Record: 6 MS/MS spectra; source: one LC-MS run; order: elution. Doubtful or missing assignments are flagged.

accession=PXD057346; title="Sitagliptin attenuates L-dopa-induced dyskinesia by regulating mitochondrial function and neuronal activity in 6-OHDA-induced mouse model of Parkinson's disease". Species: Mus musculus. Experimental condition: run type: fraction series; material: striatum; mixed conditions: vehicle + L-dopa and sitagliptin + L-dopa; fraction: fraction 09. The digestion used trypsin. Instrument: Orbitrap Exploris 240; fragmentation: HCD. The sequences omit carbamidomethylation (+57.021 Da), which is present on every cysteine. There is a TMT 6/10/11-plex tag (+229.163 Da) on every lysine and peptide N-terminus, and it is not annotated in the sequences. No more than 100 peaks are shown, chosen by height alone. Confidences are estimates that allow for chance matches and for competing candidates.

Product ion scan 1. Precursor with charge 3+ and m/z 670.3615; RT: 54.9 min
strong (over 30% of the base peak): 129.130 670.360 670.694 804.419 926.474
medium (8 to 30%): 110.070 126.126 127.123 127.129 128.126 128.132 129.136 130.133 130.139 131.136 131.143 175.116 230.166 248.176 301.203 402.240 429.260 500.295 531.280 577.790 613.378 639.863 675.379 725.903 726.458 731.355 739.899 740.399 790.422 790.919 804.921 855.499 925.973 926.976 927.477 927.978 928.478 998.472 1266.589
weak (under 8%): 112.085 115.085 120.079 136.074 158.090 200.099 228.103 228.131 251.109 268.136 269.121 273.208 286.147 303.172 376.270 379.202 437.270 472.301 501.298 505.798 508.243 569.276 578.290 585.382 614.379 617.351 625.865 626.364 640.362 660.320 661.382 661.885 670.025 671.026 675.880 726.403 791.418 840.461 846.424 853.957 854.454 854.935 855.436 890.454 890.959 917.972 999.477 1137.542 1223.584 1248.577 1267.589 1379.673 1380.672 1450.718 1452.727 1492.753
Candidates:
  AQALLERD(-18.01)GLAEEVQR (0.85)
Precursor mass error: -13.8 ppm; Protein's organism: Mus musculus; Precursor neutral mass: 2008.063 Da; Residues the ladder does not order: D8-L10
Matched peaks: y1 175.116, y2 303.172, y3 402.240, y4 531.280, y5 660.320, y6 731.355, y9 998.472, y10++ 577.790, y15++ 854.935, b1 301.203, b2 429.260, b3 500.295, b4 613.378, b5 726.458, b6 855.499, b10++ 639.863, b11++ 675.379, b12++ 739.899, b13++ 804.419, b14++ 853.957, b15++ 917.972, y1-NH3 158.090, y2-NH3 286.147, y10-NH3 1137.542, y10-NH3++ 569.276, y11-NH3 1266.589, y12-NH3 1379.673, y13-NH3 1492.753, y15-NH3++ 846.424, a1 273.208, a3 472.301, a4 585.382, p+++ 670.360, internal-QA 200.099, internal-VQ 228.131, imm(R-NH3) 112.085, cleaved tag 230.166, tag reporter 126.126, tag reporter 127.123, tag reporter 127.129, tag reporter 128.126, tag reporter 128.132, tag reporter 129.130, tag reporter 129.136, tag reporter 130.133, tag reporter 130.139, tag reporter 131.136, tag reporter 131.143, b3 isotope 501.298, y10++ isotope 578.290, b4 isotope 614.379, b10++ isotope 640.362, p+++ isotope 670.694, p+++ 2nd isotope 671.026, b11++ isotope 675.880, b12++ isotope 740.399, b13++ isotope 804.921, b14++ isotope 854.454, y15++ isotope 855.436, y9 isotope 999.477, y11-NH3 isotope 1267.589, y12-NH3 isotope 1380.672

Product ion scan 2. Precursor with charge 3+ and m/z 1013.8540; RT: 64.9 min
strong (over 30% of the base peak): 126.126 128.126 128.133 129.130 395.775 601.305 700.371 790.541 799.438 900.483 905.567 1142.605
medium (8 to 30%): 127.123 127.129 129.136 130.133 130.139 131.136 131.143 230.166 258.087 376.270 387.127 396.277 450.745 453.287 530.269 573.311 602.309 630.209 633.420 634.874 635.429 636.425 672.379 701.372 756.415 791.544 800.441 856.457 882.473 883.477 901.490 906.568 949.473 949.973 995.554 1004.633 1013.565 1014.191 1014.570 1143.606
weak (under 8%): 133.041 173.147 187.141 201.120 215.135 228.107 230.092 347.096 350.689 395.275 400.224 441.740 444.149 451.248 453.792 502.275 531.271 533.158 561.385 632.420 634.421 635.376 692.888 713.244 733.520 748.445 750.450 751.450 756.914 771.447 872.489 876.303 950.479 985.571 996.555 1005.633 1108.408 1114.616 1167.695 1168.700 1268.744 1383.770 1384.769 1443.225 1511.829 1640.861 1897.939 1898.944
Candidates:
  GGGEAVVTLEPCEGADTYVN(+0.98)GKK (0.99)
Precursor mass error: -14.4 ppm; Protein's organism: Mus musculus; Precursor neutral mass: 3038.540 Da; Residues the ladder does not order: G1-E4, L9-E10, P11-C12, G14-A15
Matched peaks: y1 376.270, y2 733.520, y3 790.541, y3++ 395.775, y4 905.567, y4++ 453.287, y5 1004.633, y6 1167.695, y7 1268.744, y7++ 634.874, y8 1383.770, y10 1511.829, y10++ 756.415, y11 1640.861, y13 1897.939, y13++ 949.473, b4 530.269, b5 601.305, b6 700.371, b7 799.438, b8 900.483, b10 1142.605, b8-H2O 882.473, b9-H2O 995.554, a4 502.275, a5 573.311, a6 672.379, a7 771.447, a8 872.489, a10 1114.616, internal-TL-CO 187.141, internal-VT 201.120, internal-TL 215.135, internal-PC-CO 230.092, internal-PC 258.087, internal-CEG 347.096, internal-EPC 387.127, internal-PCEG 444.149, internal-PCEGAD 630.209, imm(C(cam)) 133.041, cleaved tag 230.166, tag reporter 126.126, tag reporter 127.123, tag reporter 127.129, tag reporter 128.126, tag reporter 128.133, tag reporter 129.130, tag reporter 129.136, tag reporter 130.133, tag reporter 130.139, tag reporter 131.136, tag reporter 131.143, y3++ isotope 396.277, y4++ isotope 453.792, b4 isotope 531.271, b5 isotope 602.309, y7++ isotope 635.376, b6 isotope 701.372, y10++ isotope 756.914, y3 isotope 791.544, b7 isotope 800.441, b8-H2O isotope 883.477, b8 isotope 901.490, y4 isotope 906.568, y13++ isotope 949.973, y13++ 2nd isotope 950.479, b9-H2O isotope 996.555, y5 isotope 1005.633, b10 isotope 1143.606, y6 isotope 1168.700, y8 isotope 1384.769, y13 isotope 1898.944

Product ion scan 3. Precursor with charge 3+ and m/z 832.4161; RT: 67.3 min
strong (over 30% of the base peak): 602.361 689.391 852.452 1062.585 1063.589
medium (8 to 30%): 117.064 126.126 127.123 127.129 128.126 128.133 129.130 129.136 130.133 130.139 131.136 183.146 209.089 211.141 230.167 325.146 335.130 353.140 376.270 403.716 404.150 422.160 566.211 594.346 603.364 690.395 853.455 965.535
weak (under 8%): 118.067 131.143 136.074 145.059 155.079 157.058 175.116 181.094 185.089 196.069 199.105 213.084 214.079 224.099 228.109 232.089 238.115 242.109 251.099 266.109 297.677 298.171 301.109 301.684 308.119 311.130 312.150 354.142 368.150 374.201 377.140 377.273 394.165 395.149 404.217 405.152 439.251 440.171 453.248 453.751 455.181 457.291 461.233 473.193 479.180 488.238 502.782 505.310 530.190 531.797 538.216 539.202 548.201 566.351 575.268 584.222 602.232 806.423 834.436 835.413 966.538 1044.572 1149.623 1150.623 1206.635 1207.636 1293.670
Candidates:
  VAGHPDVVIN(+0.98)NAAGN(+0.98)FISPSER (0.40)
  VAGHPDVVIN(+0.98)N(+0.98)AAGNFISPSER (0.35)
Same sequence; the site is what is uncertain.
Precursor neutral mass: 2494.226 Da
Matched peaks, assuming the first: y1 175.116, y4 488.238, y5 575.268, y7 835.413, b3 457.291, b4 594.346, b4++ 297.677, b6 806.423, b6++ 403.716, b7++ 453.248, b8++ 502.782, a4 566.351, cleaved tag 230.167, tag reporter 126.126, tag reporter 127.123, tag reporter 127.129, tag reporter 128.126, tag reporter 128.133, tag reporter 129.130, tag reporter 129.136, tag reporter 130.133, tag reporter 130.139, tag reporter 131.136, tag reporter 131.143, b6++ isotope 404.217, b7++ isotope 453.751

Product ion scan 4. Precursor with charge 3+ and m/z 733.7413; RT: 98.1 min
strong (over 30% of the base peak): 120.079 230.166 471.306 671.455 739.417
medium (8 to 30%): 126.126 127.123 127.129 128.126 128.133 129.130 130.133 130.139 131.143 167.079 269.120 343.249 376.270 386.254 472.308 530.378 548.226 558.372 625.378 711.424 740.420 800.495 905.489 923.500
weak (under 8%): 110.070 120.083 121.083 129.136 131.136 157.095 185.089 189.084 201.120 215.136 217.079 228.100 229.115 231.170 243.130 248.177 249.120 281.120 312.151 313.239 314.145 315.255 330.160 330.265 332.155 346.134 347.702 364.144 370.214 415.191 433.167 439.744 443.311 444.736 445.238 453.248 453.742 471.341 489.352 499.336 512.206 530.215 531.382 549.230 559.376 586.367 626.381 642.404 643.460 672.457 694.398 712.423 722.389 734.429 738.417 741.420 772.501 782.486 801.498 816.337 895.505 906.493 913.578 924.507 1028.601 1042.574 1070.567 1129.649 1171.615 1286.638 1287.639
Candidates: no peptide assigned
Precursor neutral mass: 2198.202 Da

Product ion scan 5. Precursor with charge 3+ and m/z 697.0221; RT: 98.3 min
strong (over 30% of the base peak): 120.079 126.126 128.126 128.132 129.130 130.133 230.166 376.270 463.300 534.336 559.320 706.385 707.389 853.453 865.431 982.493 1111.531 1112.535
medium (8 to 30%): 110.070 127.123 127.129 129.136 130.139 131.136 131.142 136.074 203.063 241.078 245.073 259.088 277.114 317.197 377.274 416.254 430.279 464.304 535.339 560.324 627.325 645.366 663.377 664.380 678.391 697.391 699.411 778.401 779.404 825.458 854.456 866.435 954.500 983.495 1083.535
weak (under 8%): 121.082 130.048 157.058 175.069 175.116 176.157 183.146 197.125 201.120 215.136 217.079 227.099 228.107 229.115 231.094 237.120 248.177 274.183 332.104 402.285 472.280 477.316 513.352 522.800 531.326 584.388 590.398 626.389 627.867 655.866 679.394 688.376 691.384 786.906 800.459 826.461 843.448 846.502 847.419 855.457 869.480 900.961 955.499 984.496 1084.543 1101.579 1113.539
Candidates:
  SIEFFEEISDEASK (0.99)
Precursor mass error: -10.7 ppm; Protein's organism: Mus musculus; Precursor neutral mass: 2088.044 Da; Residues the ladder does not order: none
Matched peaks: y1 376.270, y2 463.300, y3 534.336, y4 663.377, y5 778.401, y6 865.431, b1 317.197, b2 430.279, b3 559.320, b4 706.385, b5 853.453, b6 982.493, b7 1111.531, y4-H2O 645.366, y6-H2O 847.419, b4-H2O 688.376, a2 402.285, a3 531.326, a4 678.391, a5 825.458, a6 954.500, a7 1083.535, internal-SD-CO 175.069, internal-IS 201.120, internal-SD 203.063, internal-DE-CO 217.079, internal-EE-CO 231.094, internal-EE-H2O 241.078, internal-DE 245.073, internal-EE 259.088, internal-EF 277.114, internal-SDE 332.104, imm(F) 120.079, cleaved tag 230.166, tag reporter 126.126, tag reporter 127.123, tag reporter 127.129, tag reporter 128.126, tag reporter 128.132, tag reporter 129.130, tag reporter 129.136, tag reporter 130.133, tag reporter 130.139, tag reporter 131.136, tag reporter 131.142, imm(F) isotope 121.082, y1 isotope 377.274, y2 isotope 464.304, y3 isotope 535.339, b3 isotope 560.324, y4 isotope 664.380, a4 isotope 679.394, b4 isotope 707.389, y5 isotope 779.404, a5 isotope 826.461, b5 isotope 854.456, b5 2nd isotope 855.457, y6 isotope 866.435, a6 isotope 955.499, b6 isotope 983.495, b6 2nd isotope 984.496, a7 isotope 1084.543, b7 isotope 1112.535, b7 2nd isotope 1113.539

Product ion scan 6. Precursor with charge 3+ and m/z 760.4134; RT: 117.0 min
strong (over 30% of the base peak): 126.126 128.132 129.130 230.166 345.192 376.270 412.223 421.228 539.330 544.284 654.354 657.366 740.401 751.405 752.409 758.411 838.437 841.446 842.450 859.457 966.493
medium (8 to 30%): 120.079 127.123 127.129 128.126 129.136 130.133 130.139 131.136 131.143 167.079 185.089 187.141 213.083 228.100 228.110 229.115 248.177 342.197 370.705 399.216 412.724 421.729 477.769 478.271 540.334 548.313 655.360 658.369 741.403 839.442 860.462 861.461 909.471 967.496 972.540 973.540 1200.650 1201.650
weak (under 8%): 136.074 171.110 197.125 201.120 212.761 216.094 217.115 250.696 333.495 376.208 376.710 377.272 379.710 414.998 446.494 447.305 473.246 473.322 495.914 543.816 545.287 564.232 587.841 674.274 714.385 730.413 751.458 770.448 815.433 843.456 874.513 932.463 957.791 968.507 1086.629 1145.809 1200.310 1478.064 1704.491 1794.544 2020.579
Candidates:
  N(+0.98)AGALTTLLDLGASPDYK (0.99)
Precursor mass error: -12.2 ppm; Protein's organism: Mus musculus; Precursor neutral mass: 2278.218 Da; Residues the ladder does not order: A2-G3, L9-D10
Matched peaks: y1 376.270, y2 539.330, y3 654.354, y4 751.405, y4++ 376.208, y5 838.437, y6 909.471, y7 966.493, b1 345.192, b3 473.246, b4 544.284, b5 657.366, b6 758.411, b7 859.457, b8 972.540, b10 1200.650, b6-H2O 740.401, b7-H2O 841.446, a6 730.413, internal-SP-H2O 167.079, internal-LG 171.110, internal-SP 185.089, internal-LD-CO 201.120, internal-PD 213.083, internal-GAS 216.094, internal-LD 229.115, internal-LLD 342.197, internal-LDLG 399.216, imm(Y) 136.074, cleaved tag 230.166, tag reporter 126.126, tag reporter 127.123, tag reporter 127.129, tag reporter 128.126, tag reporter 128.132, tag reporter 129.130, tag reporter 129.136, tag reporter 130.133, tag reporter 130.139, tag reporter 131.136, tag reporter 131.143, y4++ isotope 376.710, y1 isotope 377.272, y2 isotope 540.334, b4 isotope 545.287, y3 isotope 655.360, b5 isotope 658.369, b6-H2O isotope 741.403, y4 isotope 752.409, y5 isotope 839.442, b7-H2O isotope 842.450, b7-H2O 2nd isotope 843.456, b7 isotope 860.462, b7 2nd isotope 861.461, y7 isotope 967.496, y7 2nd isotope 968.507, b8 isotope 973.540, b10 isotope 1201.650